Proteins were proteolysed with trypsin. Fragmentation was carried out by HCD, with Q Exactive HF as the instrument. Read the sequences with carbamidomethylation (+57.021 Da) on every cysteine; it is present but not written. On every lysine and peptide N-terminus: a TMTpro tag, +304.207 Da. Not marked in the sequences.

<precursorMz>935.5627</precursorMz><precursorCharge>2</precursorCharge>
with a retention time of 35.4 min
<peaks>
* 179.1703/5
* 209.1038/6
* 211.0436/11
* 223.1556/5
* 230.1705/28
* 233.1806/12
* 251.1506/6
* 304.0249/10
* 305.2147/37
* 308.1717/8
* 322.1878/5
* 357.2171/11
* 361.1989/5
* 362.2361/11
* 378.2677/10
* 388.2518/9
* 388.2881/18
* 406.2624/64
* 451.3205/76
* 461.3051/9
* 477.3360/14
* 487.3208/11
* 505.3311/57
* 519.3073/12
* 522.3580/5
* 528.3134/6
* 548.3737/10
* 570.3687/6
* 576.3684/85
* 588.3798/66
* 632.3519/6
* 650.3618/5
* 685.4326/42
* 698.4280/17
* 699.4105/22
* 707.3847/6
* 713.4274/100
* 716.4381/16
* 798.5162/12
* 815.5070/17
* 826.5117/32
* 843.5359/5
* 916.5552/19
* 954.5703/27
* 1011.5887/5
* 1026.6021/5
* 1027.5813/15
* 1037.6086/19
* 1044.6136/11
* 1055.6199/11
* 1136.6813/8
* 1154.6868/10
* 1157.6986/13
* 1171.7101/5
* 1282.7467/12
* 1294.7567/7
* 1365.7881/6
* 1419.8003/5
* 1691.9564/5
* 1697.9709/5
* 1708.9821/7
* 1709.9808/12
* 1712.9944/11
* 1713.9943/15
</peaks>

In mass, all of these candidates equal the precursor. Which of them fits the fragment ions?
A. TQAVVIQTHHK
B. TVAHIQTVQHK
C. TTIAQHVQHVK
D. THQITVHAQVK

B = TVAHIQTVQHK. Matched b and y ions by option: 5 for A, 20 for B, 6 for C and 3 for D.

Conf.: 0.99
Peak labels:
internal AH: 209.1038
internal HI-CO: 223.1556
internal HI: 251.1506
intact tag: 305.2147
internal VAH: 308.1717
internal AHI: 322.1878
a1: 378.2677
b1: 406.2624
y1: 451.3205
a2: 477.3360
b2-H2O: 487.3208
b2: 505.3311
b7-H2O++: 519.3073
b7++: 528.3134
a3: 548.3737
y2-H2O: 570.3687
b3: 576.3684
y2: 588.3798
a4: 685.4326
y3-H2O: 698.4280
y3-NH3: 699.4105
b4: 713.4274
y3: 716.4381
a5: 798.5162
y4: 815.5070
b5: 826.5117
y5: 916.5552
b6: 954.5703
y6-H2O: 1026.6021
y6-NH3: 1027.5813
b7-H2O: 1037.6086
y6: 1044.6136
b7: 1055.6199
b8-H2O: 1136.6813
b8: 1154.6868
y7: 1157.6986
b9: 1282.7467
y8: 1294.7567
y9: 1365.7881
b10: 1419.8003